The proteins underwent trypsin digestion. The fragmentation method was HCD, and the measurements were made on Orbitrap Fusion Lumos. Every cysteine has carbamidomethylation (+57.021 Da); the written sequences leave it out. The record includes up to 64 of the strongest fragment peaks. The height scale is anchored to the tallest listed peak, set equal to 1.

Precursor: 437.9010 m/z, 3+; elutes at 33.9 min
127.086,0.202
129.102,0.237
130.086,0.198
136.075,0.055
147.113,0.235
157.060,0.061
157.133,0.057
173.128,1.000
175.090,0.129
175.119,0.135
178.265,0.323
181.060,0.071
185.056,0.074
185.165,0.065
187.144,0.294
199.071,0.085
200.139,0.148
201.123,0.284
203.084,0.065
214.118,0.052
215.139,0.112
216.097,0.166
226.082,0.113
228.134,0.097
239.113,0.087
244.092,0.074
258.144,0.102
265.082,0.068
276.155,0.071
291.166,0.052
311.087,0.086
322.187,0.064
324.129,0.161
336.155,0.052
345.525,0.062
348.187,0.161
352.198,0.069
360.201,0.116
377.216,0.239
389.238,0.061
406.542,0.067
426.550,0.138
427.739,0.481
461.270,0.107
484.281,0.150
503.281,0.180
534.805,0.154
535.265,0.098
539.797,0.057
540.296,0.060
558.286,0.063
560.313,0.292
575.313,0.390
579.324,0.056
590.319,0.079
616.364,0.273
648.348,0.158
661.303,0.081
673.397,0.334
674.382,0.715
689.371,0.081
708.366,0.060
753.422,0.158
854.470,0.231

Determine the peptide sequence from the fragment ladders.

The precursor at m/z 437.9010 with charge 3+ has a neutral mass of 1310.681 Da.

y series, read from the C-terminus, starting from water plus a proton (19.018):
y1 147.113: +128.095 = K
y2 276.155: +129.042 = E
y3 389.238: +113.083 = L/I
y4 503.281: +114.043 = N
y5 616.364: +113.083 = L/I
y6 753.422: +137.058 = H
y7 854.470: +101.048 = T
From the final y ion to the full peptide (MH+): 457.22 = a gap of unknown composition

Putting the steps together: <457.22>THLNLEK. This is not a full sequence. I and L are not distinguished.

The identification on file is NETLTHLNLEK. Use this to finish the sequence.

457.22: NETL, 457.217 by calculation
Total: 1310.683 Da calculated, 1310.681 Da from the precursor.

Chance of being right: 0.99
Fragment matches: [(129.102, "y1-H2O"), (130.086, "y1-NH3"), (147.113, "y1"), (216.097, "a2"), (226.082, "b2-H2O"), (244.092, "b2"), (258.144, "y2-H2O"), (276.155, "y2"), (352.198, "int(LTH)"), (377.216, "y6^2+"), (389.238, "y3"), (427.739, "y7^2+"), (484.281, "y8^2+"), (503.281, "y4"), (534.805, "y9^2+"), (590.319, "y10-H2O^2+"), (616.364, "y5"), (753.422, "y6"), (854.470, "y7")]